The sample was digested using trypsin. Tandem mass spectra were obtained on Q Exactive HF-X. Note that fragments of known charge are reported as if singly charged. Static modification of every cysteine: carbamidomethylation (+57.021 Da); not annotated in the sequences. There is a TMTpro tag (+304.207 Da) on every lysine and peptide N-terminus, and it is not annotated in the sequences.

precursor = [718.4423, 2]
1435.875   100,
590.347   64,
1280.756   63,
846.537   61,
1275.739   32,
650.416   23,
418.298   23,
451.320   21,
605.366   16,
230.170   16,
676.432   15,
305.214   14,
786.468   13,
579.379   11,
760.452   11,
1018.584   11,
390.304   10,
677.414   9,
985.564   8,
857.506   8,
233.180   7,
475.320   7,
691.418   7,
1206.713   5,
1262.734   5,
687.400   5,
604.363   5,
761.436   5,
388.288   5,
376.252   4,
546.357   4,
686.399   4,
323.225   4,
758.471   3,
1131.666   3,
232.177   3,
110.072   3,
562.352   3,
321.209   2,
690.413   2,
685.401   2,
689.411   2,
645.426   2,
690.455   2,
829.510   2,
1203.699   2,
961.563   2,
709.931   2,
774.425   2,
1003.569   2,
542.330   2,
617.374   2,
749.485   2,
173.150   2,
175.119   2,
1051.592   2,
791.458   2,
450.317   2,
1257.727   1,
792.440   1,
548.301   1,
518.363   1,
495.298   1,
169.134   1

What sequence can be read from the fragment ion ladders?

The 2+ precursor at m/z 718.4423 corresponds to a neutral mass of 1434.870 Da.

From a start of water plus a proton (19.018), the y ions read from the C-terminal end:
y1 451.320: +432.302 = K(+304.21)
y2 579.379: +128.059 = Q
y3 650.416: +71.037 = A
y4 749.485: +99.069 = V
y5 846.537: +97.052 = P
y6 961.563: +115.026 = D
y7 1018.584: +57.021 = G
How far from the last y ion to MH+? 417.29 = L/I with the terminal +304.21

b-ion series, N-terminus onward, starting at 1.007 (a proton):
b1 418.298: +417.291 = L/I with the terminal +304.21
b2 475.320: +57.022 = G
b3 590.347: +115.027 = D
b4 687.400: +97.053 = P
b5 786.468: +99.068 = V
b6 857.506: +71.038 = A
b7 985.564: +128.058 = Q
Beyond the last b ion, up to the whole peptide (MH+, less water): 432.30 = K(+304.21)

The matched peptide reads LGDPVAQK and has a calculated mass of 1434.869 Da. The mass differences alone cannot distinguish L from I.

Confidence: high
Ion assignments: 451.320 = y1, 579.379 = y2, 650.416 = y3, 749.485 = y4, 846.537 = y5, 961.563 = y6, 1018.584 = y7, 418.298 = b1, 475.320 = b2, 590.347 = b3, 687.400 = b4, 786.468 = b5, 857.506 = b6, 985.564 = b7, 829.510 = y5-NH3, 390.304 = a1, 562.352 = a3, 758.471 = a5, 709.931 = parent-NH3 2+, 1435.875 = parent, 305.214 = cleaved tag